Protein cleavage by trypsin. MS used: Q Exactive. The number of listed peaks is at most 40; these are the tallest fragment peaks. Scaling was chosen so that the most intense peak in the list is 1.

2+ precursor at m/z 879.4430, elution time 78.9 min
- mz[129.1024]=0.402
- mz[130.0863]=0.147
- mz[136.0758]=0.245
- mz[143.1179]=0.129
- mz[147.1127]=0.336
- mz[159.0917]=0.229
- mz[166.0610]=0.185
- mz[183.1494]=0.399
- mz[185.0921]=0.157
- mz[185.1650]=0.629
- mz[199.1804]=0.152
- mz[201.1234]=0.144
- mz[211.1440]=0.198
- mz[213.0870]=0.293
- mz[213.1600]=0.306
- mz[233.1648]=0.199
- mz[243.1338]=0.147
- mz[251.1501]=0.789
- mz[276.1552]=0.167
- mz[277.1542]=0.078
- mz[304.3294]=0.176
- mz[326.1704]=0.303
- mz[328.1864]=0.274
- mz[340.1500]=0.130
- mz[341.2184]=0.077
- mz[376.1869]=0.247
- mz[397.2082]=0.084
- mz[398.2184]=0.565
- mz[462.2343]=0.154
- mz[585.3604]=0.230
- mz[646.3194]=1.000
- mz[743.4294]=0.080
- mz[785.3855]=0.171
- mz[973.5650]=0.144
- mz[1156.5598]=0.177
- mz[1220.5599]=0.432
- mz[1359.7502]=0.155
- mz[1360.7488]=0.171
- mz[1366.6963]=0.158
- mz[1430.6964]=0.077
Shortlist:
#1 LVDPLGEM(ox)LQPSWEK (confidence 99%)
Chemical formula: C79H124N18O25S | Monoisotopic mass: 1756.8706 Da | Order not fixed by the main ion series: L1-V2, P4-L5, G6-Q10, P11-S12
Peaks accounted for: 147.11 -> y1, 276.16 -> y2, 462.23 -> y3, 646.32 -> y5, 1220.56 -> y10, 1430.70 -> y12, 213.16 -> b2, 328.19 -> b3, 129.10 -> y1-H2O, 130.09 -> y1-NH3, 1156.56 -> y10-CH4SO, 1366.70 -> y12-CH4SO, 185.17 -> a2, 326.17 -> internal DPL, 397.21 -> internal PLGE, 159.09 -> W immonium